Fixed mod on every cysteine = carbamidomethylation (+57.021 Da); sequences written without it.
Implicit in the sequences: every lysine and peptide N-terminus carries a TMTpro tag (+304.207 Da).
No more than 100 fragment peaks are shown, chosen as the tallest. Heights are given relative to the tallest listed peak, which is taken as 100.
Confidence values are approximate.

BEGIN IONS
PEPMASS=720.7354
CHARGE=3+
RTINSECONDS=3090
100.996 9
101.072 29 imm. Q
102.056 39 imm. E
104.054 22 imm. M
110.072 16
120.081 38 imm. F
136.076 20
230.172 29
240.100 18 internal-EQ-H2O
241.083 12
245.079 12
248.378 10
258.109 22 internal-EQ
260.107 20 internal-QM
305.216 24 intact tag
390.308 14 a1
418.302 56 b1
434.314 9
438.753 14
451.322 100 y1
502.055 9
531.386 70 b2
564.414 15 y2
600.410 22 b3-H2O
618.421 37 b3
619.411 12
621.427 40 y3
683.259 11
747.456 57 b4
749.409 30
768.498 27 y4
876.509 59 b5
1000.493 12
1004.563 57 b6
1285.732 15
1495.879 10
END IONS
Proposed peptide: LISEEQMQEFGIK - high
Modified residues: only the fixed ones
Intensity explained: 77%
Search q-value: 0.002
Protein's organism: Mus musculus
Precursor neutral mass: 2159.184 Da
Residues whose order the peaks leave open: M7-E9

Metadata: Organism(s): Mus musculus. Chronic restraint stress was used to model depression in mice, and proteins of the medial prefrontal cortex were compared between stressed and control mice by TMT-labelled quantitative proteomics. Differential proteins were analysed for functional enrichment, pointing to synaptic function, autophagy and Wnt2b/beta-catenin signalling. Experimental condition: material: medial prefrontal cortex. Protease: trypsin. Tandem mass spectra were obtained on Orbitrap Fusion Lumos.